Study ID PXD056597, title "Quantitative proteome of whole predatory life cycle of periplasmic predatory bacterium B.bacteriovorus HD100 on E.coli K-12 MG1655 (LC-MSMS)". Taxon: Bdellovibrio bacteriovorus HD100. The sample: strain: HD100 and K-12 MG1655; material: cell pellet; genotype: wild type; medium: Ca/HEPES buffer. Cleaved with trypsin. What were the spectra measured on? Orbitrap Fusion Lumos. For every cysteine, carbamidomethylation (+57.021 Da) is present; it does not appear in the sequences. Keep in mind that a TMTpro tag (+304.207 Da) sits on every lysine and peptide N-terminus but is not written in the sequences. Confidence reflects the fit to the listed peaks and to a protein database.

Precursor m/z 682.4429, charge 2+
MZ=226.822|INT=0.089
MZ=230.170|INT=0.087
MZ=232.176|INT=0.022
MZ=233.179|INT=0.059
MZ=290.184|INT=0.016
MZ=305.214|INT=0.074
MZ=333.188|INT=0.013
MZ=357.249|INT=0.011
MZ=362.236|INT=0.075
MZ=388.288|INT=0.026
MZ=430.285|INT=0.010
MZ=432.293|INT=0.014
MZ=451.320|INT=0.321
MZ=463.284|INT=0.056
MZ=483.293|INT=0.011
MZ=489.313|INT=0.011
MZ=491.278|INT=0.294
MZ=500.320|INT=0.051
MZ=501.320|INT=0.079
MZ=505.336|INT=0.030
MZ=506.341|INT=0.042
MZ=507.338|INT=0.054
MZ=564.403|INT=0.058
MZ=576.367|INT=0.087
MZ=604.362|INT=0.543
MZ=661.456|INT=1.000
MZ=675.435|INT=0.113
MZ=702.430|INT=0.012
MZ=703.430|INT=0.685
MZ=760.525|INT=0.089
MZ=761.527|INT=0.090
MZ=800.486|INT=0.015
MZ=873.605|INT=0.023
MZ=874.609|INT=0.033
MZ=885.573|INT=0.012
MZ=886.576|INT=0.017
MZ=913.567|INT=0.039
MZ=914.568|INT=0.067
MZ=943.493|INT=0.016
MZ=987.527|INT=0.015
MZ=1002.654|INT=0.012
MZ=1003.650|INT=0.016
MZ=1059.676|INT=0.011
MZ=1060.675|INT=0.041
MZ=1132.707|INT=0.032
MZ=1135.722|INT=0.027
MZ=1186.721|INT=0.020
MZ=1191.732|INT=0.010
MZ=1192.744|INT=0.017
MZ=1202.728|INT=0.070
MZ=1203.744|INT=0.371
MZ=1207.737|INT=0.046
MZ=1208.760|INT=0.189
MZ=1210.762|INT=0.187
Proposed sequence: GELVPLK, 99%
Monoisotopic mass: 1362.8732 Da | Share of listed intensity explained: 65% | From protein: EF-hand domain-containing protein (Bd2723, Q6MJP7) | Position in protein: 325-331 | Taxon: Bdellovibrio bacteriovorus
Peak identities: 305.21 (tag ion), 362.24 (b1), 451.32 (y1), 463.28 (a2), 491.28 (b2), 564.40 (y2), 576.37 (a3), 604.36 (b3), 661.46 (y3), 675.44 (a4), 703.43 (b4), 760.53 (y4), 800.49 (b5), 873.61 (y5), 885.57 (a6), 913.57 (b6), 1002.65 (y6)